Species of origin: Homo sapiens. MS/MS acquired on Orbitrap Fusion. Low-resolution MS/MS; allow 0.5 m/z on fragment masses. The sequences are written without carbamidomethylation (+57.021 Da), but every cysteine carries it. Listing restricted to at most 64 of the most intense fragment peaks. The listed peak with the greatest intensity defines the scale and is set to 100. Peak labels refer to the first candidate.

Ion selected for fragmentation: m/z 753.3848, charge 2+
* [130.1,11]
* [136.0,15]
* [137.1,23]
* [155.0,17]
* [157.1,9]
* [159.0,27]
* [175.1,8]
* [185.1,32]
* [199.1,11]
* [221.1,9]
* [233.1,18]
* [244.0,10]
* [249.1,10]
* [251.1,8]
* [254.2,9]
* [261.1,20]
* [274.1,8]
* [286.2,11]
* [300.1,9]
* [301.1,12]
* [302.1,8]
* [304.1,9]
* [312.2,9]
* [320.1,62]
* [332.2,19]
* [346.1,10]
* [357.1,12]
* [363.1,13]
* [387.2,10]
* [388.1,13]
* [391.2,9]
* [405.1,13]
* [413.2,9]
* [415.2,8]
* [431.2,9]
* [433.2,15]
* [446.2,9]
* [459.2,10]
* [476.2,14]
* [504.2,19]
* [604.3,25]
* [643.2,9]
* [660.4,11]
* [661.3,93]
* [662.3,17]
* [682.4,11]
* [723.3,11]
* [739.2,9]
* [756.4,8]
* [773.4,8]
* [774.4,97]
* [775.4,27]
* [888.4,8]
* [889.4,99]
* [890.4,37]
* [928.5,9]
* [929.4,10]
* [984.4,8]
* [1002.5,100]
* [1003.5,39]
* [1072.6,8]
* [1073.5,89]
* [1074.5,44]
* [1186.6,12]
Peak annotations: {"y1 +R(+10.01)": 185.1, "y2 +F": 332.2, "y3 +N": 446.2, "y5 +GT": 604.3, "y6 +G": 661.3, "y7 +L": 774.4, "y8 +D": 889.4, "y9 +L": 1002.5, "y10 +A": 1073.5, "y11 +L": 1186.6, "b3 +GDF": 320.1, "b4 +L": 433.2, "b5 +A": 504.2, "y7-H2O": 756.4, "b2-H2O": 155.0, "b4-H2O": 415.2, "a4": 405.1, "a5": 476.2, "y6+i": 662.3, "y7+i": 775.4, "y8+i": 890.4, "y9+i": 1003.5, "y10+i": 1074.5}
Leading candidate: GDFLALDLGGTNFR(+10.01) [firm]
Modified residues: a heavy SILAC label on R14
Precursor error: +0.1 ppm
Explained intensity: 66%
Precursor neutral mass: 1504.755 Da